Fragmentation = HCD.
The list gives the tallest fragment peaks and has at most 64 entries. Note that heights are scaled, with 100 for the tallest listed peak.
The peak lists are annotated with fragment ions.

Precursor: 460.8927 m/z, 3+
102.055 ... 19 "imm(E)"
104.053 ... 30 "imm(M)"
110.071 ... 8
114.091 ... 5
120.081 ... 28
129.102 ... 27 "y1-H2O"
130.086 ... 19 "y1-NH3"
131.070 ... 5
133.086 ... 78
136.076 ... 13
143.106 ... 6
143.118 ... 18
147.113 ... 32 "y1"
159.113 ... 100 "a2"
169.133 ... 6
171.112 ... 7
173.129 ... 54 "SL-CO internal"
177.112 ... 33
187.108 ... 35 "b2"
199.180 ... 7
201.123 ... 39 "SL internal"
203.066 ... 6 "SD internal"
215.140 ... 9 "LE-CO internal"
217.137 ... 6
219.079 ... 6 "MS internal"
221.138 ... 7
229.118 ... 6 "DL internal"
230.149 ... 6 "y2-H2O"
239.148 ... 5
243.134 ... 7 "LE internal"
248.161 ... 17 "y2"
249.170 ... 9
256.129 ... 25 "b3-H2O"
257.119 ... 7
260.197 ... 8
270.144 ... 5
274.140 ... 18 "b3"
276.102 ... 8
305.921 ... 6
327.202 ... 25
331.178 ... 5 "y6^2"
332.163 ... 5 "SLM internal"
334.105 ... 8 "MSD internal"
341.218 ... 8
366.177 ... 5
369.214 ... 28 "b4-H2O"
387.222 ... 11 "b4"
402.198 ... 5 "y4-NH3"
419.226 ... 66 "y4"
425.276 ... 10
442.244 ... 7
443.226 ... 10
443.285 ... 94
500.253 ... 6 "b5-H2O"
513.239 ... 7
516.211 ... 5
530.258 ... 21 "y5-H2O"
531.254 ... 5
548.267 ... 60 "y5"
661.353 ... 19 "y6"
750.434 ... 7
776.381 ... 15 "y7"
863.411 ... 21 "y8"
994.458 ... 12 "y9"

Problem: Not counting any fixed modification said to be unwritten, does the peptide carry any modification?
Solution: No modifications to list.

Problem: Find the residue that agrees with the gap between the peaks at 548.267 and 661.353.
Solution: Spacing 113.086 -> leucine or isoleucine (L/I), residue mass 113.084.

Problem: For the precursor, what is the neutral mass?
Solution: The expression (m/z − 1.00728) × 3 evaluates to 1379.656 Da.

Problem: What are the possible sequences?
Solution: SVSLMSDLEGNTK
ID confidence: 0.99